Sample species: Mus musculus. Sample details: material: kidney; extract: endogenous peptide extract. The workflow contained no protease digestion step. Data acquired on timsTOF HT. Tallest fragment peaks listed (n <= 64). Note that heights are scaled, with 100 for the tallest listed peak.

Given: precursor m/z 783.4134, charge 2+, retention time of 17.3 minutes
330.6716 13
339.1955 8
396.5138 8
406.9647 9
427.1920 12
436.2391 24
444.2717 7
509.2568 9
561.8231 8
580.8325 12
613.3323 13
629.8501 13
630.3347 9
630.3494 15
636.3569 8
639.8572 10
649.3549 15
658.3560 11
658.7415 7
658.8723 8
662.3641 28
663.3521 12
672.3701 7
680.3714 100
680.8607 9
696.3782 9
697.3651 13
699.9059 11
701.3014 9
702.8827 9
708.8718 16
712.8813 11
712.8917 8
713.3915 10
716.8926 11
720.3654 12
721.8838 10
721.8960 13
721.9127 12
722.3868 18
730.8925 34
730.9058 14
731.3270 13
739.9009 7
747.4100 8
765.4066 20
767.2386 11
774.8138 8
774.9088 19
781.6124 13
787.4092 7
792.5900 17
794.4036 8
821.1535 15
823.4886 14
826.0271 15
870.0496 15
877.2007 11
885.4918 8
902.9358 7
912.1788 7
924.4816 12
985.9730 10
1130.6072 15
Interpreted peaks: {"y4": 436.24, "y6": 636.36, "y15++": 739.90, "b6": 427.19, "b8": 696.38, "b11++": 509.26, "b12": 1130.61, "b13++": 629.85, "b14++": 680.37, "b15++": 730.89, "y14-NH3++": 702.88, "b15-H2O++": 721.90, "b15-NH3++": 722.39, "parent-NH3++": 774.91, "b13++ M+1": 630.35}
Interpretation: SGGPGALRAYSIKTTS
Confidence: probable, 90%
Calculated mass: 1564.8209 Da | Precursor error: -5.5 ppm | Backbone bonds with an ion: 9 of 15 | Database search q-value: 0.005 | Protein match: Keratin, type II cytoskeletal 7 (Krt7, Q9DCV7) | Species: Mus musculus | Precursor neutral mass: 1564.812 Da | Stretches of unproven order: G2-A6, L7-R8, A9-Y10